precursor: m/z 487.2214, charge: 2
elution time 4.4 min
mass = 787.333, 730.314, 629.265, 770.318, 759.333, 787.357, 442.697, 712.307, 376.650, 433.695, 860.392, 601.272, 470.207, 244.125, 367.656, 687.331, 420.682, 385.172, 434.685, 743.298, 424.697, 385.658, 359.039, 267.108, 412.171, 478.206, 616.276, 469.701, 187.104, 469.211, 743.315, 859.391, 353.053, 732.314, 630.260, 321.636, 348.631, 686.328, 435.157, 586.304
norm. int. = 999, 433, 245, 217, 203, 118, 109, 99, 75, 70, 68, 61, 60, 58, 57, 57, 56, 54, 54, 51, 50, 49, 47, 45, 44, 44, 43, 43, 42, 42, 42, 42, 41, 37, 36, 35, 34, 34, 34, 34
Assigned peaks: 187.104: y2 +PA, 244.125: y3 +G, 687.331: y7, 859.391: y9 +GD, 629.265: b6, 730.314: b7 +T, 787.333: b8 +G, 442.697: b9^2 +P, 712.307: b7-18, 770.318: b8-17, 385.172: b8-18^2, 385.658: b8-17^2, 433.695: b9-18^2, 601.272: a6, 759.333: a8, 478.206: prec-18^2
Putative peptide: NGDRGETGPA [99%]
Chemical formula: C37H60N14O17
Bond coverage: 6 of 9
Source protein: Collagen alpha-1(I) chain (Col1a1, P11087)
Location: 1052-1061
Observed mass: 972.428 Da
Residues the ladder does not order: G2-D3, R4-E6

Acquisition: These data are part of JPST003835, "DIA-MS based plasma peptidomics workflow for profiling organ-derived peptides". The sample was prepared from Mus musculus. Protease: none. Spectra from timsTOF HT.